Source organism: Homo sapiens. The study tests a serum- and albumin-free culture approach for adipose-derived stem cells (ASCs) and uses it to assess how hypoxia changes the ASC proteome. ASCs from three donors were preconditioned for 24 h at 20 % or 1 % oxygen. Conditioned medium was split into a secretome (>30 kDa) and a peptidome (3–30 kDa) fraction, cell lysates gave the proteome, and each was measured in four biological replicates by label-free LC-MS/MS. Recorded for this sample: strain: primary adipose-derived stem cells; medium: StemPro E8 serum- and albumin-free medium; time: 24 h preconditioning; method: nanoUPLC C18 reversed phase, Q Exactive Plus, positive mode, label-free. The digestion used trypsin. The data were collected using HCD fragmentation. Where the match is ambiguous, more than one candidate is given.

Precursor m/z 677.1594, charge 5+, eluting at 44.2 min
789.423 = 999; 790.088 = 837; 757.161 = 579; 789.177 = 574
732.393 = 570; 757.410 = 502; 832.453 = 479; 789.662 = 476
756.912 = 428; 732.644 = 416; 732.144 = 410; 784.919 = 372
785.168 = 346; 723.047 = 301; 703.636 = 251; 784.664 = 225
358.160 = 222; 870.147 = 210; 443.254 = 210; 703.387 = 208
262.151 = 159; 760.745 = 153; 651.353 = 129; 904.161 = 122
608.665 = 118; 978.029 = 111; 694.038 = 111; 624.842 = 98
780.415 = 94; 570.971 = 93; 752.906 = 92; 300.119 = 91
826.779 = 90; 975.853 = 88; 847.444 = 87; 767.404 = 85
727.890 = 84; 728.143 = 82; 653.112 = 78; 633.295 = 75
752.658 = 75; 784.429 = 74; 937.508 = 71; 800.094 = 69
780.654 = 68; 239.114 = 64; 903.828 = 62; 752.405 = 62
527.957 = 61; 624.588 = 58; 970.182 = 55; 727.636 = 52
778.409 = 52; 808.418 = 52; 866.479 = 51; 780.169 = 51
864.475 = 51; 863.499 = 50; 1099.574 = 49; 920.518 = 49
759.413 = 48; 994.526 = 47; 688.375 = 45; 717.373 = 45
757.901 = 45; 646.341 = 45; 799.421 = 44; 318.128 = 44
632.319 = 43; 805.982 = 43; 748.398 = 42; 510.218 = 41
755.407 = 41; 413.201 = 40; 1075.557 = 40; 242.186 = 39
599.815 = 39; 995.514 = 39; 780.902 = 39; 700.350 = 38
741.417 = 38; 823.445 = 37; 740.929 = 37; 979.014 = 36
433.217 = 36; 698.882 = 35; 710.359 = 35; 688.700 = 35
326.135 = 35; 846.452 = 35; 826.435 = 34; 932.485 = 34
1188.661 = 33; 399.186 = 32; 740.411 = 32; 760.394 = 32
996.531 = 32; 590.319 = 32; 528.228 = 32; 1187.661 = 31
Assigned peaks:
- 443.25: y8^2
- 599.82: y11^2
- 527.96: y14^3
- 570.97: y15^3
- 608.67: y16^3
- 651.35: y17^3
- 694.04: y18^3
- 723.05: y19^3
- 760.75: y20^3
- 832.45: y22^3
- 870.15: y23^3
- 903.83: y24^3
- 937.51: y25^3
- 358.16: b3
- 790.09: b21^3
- 975.85: b26^3
- 996.53: y9-H2O
- 847.44: y15-NH3^2
- 1075.56: y19-NH3^2
- 300.12: internal DTT-H2O
- 318.13: internal DTT
- 904.16: y24^3 isotope
Leading candidate: DLEVDTTLKSLSQQIENIRSPEGSRKNPAR, 99%
PTMs: none
Monoisotopic mass: 3380.7648 Da
Bonds covered: 16 of 29
Precursor neutral mass: 3380.761 Da